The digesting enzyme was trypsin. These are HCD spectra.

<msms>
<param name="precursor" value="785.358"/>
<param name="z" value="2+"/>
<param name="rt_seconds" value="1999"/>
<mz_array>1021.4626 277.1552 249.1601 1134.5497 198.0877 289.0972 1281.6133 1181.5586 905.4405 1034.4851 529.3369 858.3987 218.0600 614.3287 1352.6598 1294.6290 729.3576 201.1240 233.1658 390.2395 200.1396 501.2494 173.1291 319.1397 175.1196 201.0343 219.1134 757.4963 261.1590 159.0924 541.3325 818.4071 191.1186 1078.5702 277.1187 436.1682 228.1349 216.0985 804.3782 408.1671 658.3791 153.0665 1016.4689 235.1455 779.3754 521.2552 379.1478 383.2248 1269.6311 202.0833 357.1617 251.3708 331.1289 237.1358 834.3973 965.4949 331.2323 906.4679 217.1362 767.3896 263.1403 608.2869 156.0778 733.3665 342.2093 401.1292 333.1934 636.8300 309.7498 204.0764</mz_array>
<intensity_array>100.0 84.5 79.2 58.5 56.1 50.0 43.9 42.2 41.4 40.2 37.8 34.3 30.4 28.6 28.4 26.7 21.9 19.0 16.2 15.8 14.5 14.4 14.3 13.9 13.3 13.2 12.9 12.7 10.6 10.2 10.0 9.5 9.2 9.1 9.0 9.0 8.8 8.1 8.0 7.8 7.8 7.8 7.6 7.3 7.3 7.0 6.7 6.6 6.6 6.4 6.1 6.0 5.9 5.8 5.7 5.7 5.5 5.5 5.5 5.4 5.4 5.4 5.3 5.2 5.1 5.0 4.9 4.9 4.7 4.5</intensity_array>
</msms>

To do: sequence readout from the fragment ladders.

The neutral mass is 1568.701 Da for the 2+ precursor at m/z 785.358.

Here is the y series, read from the C-terminus and starting from water plus a proton (19.018):
y1 175.1196: +156.1018 = R
y3 501.2494: +326.1298 = a mass that would fit Y + Y
y4 614.3287: +113.0793 = L/I
y5 729.3576: +115.0289 = D
y6 858.3987: +129.0411 = E
y7 1021.4626: +163.0639 = Y
y8 1134.5497: +113.0871 = L/I
y9 1281.6133: +147.0636 = F
y10 1352.6598: +71.0465 = A
What is left from the last y ion to MH+: 217.05 = possibly C(+57.02) + G

b fragments, read from the N-terminus, starting with one proton (1.007):
b2 218.0600: +217.0527 = possibly C(+57.02) + G
b3 289.0972: +71.0372 = A
b4 436.1682: +147.0710 = F

Sequence with mass gaps: [gap 217.0527]AFLYEDL[gap 326.1298]R. I and L are not distinguished.

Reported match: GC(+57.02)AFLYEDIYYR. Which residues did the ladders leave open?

217.0527 Da is GC(+57.02), whose residues add up to 217.052.
326.1298 Da is YY, whose residues add up to 326.127.
Calculated mass 1568.697 Da; observed 1568.701 Da.

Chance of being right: 99%
Interpreted peaks:
1021.4626  y7
1134.5497  y8
289.0972  b3
1281.6133  y9
858.3987  y6
218.0600  b2
614.3287  y4
1352.6598  y10
729.3576  y5
501.2494  y3
175.1196  y1
436.1682  b4